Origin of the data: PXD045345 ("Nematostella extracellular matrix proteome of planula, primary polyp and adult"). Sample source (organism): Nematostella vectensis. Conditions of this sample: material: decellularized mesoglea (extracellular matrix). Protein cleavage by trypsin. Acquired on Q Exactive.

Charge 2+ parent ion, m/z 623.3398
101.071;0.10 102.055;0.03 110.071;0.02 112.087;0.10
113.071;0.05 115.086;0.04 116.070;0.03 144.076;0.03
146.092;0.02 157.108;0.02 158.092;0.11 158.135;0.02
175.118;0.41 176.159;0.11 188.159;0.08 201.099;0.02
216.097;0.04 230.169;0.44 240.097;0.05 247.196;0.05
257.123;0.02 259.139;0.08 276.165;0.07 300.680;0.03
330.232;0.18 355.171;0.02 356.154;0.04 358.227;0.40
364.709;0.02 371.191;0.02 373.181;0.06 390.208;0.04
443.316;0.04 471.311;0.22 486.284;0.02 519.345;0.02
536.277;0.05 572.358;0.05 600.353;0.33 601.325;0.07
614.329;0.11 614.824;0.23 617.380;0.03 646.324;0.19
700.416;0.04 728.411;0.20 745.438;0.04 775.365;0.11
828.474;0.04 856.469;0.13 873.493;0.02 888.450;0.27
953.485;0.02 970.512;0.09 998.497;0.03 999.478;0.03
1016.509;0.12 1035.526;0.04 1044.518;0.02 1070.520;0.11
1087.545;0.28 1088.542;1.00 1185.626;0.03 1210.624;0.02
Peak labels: 175.118 (y1); 276.165 (y2); 390.208 (y3); 646.324 (y5); 775.365 (y6); 888.450 (y7); 358.227 (b1); 471.311 (b2); 600.353 (b3); 728.411 (b4); 856.469 (b5); 970.512 (b6); 157.108 (y1-H2O); 158.092 (y1-NH3); 259.139 (y2-NH3); 373.181 (y3-NH3); 953.485 (b6-NH3); 330.232 (a1); 443.316 (a2); 572.358 (a3); 700.416 (a4); 828.474 (a5); 614.329 (precursor-H2O^2+); 614.824 (precursor-NH3^2+); 216.097 (internal-NT); 257.123 (internal-QQ); 371.191 (internal-LEQ); 101.071 (imm Q); 102.055 (imm E); 112.087 (imm R-NH3); 230.169 (intact tag)
Peptide candidates: {"[TMT6plex]-QLEQQNTR": "very strong, 99%"}
Molecular formula: C48[13C]4H89N16[15N]O18; Precursor mass error: -2.1 ppm; Intensity explained: 62%; Protein match: Dynactin subunit 1 (NEMVEDRAFT_v1g81224, A7RGS4); Residues: 285-292; Order not fixed by the main ion series: none